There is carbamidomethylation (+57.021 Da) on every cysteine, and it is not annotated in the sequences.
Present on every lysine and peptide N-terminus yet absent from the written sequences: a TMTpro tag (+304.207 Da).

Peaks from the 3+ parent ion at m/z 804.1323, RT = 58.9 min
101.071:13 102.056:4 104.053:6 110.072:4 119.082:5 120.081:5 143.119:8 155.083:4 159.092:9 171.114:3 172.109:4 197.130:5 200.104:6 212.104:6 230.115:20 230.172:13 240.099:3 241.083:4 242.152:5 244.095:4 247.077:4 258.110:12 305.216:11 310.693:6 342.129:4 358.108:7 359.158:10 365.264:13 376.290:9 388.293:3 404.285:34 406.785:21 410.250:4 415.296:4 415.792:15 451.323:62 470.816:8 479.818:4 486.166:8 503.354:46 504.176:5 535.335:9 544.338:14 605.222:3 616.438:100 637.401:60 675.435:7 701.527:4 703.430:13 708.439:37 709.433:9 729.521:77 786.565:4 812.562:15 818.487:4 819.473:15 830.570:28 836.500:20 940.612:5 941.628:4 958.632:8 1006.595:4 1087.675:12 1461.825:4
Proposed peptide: VVLLTQEMDAGIQAWK
How sure: 99%
Elemental formula: C97[13C]14H182N22[15N]4O30S
Theoretical neutral mass: 2409.3587 Da
Cleavages seen: 11 of 15
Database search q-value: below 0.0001
Protein match: Large ribosomal subunit protein mL52 (Mrpl52, Q9D0Y8)
Residues: 76-91
Protein's organism: Mus musculus
Order taken from the database: M8-I12
Matched peaks:
101.071 13 imm. Q
102.056 4 imm. E
104.053 6 imm. M
110.072 4 none
119.082 5 none
120.081 5 none
143.119 8 int GI-CO
155.083 4 none
159.092 9 imm. W
171.114 3 int GI
172.109 4 int QA-CO
197.130 5 none
200.104 6 int QA
212.104 6 int TQ-H2O
230.115 20 int TQ
230.172 13 none
240.099 3 int QE-H2O
241.083 4 none
242.152 5 int IQ
244.095 4 int DAG
247.077 4 int MD
258.110 12 int QE
305.216 11 cleaved tag
310.693 6 y2-NH3++
342.129 4 none
358.108 7 none
359.158 10 int TQE
365.264 13 none
376.290 9 a1
388.293 3 none
404.285 34 b1
406.785 21 none
410.250 4 none
415.296 4 none
415.792 15 none
451.323 62 y1
470.816 8 none
479.818 4 none
486.166 8 none
503.354 46 b2
504.176 5 int QEMD
535.335 9 none
544.338 14 none
605.222 3 none
616.438 100 b3
637.401 60 y2
675.435 7 none
701.527 4 a4
703.430 13 none
708.439 37 y3
709.433 9 none
729.521 77 b4
786.565 4 none
812.562 15 b5-H2O
818.487 4 y4-H2O
819.473 15 y4-NH3
830.570 28 b5
836.500 20 y4
940.612 5 b6-H2O
941.628 4 none
958.632 8 b6
1006.595 4 none
1087.675 12 b7
1461.825 4 none

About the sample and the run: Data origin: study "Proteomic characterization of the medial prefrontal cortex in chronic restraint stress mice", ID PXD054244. The material is from Mus musculus. The sample: material: medial prefrontal cortex. Enzyme: trypsin. Data were collected on Orbitrap Fusion Lumos.